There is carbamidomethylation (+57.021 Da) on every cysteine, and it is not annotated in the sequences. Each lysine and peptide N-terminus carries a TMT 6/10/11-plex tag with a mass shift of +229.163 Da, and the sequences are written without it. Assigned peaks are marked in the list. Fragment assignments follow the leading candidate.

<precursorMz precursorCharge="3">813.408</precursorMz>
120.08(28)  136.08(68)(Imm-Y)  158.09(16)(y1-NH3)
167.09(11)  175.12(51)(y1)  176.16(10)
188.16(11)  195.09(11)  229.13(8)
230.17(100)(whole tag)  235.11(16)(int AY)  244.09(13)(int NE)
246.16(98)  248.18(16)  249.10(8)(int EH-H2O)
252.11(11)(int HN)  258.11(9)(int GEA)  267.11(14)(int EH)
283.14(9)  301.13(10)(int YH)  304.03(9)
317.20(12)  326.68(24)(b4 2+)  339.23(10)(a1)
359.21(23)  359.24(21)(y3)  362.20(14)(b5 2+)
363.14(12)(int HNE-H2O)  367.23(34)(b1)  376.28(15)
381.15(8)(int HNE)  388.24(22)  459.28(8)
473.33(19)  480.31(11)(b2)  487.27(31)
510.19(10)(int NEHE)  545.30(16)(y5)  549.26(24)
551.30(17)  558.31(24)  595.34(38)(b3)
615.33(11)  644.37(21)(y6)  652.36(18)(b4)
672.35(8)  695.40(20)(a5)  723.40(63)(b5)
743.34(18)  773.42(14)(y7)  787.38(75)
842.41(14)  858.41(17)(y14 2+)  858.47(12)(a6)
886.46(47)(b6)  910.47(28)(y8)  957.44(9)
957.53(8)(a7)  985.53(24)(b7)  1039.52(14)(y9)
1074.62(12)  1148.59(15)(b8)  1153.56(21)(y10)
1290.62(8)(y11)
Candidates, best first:
#1 HIDGAYVYHNEHEVGEAIR 0.99
Modifications: only the fixed ones; Molecular formula: C105[13C]4H161N30[15N]O33; Explained intensity: 60%; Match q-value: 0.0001; Organism: Mus musculus

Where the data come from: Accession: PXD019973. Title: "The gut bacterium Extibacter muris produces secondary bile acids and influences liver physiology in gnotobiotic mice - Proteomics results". The sample comes from Mus musculus. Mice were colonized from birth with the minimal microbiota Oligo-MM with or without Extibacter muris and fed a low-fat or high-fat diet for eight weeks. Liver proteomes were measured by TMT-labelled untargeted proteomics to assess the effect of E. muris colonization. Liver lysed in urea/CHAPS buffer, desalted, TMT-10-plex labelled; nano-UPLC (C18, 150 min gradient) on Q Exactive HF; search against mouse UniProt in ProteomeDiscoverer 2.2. Peptides were produced with trypsin as the protease. Instrument of acquisition: Q Exactive HF.